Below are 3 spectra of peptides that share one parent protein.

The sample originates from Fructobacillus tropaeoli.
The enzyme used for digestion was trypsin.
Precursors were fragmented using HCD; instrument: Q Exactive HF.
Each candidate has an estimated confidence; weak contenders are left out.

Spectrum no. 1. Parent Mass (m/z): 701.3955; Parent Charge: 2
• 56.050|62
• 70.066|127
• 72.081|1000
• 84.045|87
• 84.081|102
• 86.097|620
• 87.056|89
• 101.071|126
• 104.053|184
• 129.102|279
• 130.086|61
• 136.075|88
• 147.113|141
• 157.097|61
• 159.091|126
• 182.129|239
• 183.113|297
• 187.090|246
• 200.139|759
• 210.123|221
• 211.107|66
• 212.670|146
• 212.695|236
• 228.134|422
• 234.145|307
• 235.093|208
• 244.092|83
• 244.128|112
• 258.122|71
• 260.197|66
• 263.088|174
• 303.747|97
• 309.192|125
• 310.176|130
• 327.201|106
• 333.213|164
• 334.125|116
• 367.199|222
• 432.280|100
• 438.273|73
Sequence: QVVGVLDQMVVSK (confidence 0.99)
Annotated peaks:
mz,ion
72.081,V immonium
200.139,a(2)
86.097,L/I immonium
228.134,b(2)
234.145,y(2)
129.102,y(1)-H2O
367.199,b(4)-NH3
210.123,b(2)-H2O
104.053,M immonium
333.213,y(3)
147.113,y(1)
310.176,b(3)-NH3
101.071,a(1)
309.192,b(3)-H2O
327.201,b(3)
84.081,K-NH3 immonium
432.280,y(4)
84.045,Q-NH3 immonium
244.092,int(DQ)
211.107,b(2)-NH3
157.097,int(VG)
130.086,y(1)-NH3

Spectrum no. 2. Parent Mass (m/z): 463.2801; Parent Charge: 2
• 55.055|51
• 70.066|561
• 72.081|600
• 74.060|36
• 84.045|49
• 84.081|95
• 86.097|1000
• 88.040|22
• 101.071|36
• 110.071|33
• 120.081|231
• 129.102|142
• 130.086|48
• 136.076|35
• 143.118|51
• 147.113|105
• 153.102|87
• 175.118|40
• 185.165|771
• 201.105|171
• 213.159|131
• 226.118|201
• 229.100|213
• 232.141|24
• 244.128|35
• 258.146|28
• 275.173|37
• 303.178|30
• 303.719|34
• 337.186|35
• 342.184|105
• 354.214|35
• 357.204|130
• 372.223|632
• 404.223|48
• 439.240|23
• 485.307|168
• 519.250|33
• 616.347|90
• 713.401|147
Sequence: VIPMLPQK (confidence 0.99)
Annotated peaks:
mz,ion
86.097,L/I immonium
185.165,a(2)
372.223,y(3)
72.081,V immonium
70.066,P immonium
229.100,int(PM)
226.118,int(PQ)
201.105,int(PM-CO)
485.307,y(4)
713.401,y(6)
129.102,y(1)-H2O
213.159,b(2)
357.204,y(6)++
342.184,int(IPM)
147.113,y(1)
84.081,K-NH3 immonium
616.347,y(5)
84.045,Q-NH3 immonium
130.086,y(1)-NH3
275.173,y(2)
101.071,Q immonium
354.214,y(3)-H2O
258.146,y(2)-NH3
439.240,int(PMLP)

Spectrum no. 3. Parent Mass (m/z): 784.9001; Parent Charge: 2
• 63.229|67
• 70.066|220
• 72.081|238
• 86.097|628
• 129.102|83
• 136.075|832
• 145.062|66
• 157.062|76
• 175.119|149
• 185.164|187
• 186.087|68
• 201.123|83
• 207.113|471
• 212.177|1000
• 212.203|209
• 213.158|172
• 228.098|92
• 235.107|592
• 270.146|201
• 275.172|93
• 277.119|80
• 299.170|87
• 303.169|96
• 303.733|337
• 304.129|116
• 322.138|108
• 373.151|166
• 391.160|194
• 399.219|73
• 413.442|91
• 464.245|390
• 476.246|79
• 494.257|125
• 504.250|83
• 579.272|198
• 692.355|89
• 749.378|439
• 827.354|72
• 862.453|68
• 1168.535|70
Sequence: YASSLGQIGIDTSTR (confidence 0.99)
Annotated peaks:
mz,ion
136.075,Y immonium
86.097,L/I immonium
235.107,b(2)
207.113,a(2)
749.378,y(7)
464.245,y(4)
579.272,b(6)
391.160,b(4)-H2O
175.119,y(1)
304.129,b(3)-H2O
322.138,b(3)
692.355,y(6)
299.170,int(LGQ)
201.123,int(SL)
504.250,b(5)-H2O
399.219,int(IGID)
186.087,int(GQ)
862.453,y(8)

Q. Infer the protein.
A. Ribonuclease R (rnr, A0ABN9YU02).

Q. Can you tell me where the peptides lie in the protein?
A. QVVGVLDQMVVSK (41-53), VIPMLPQK (325-332), YASSLGQIGIDTSTR (595-609).

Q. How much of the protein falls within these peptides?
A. 4%, that is 36 of 831 residues.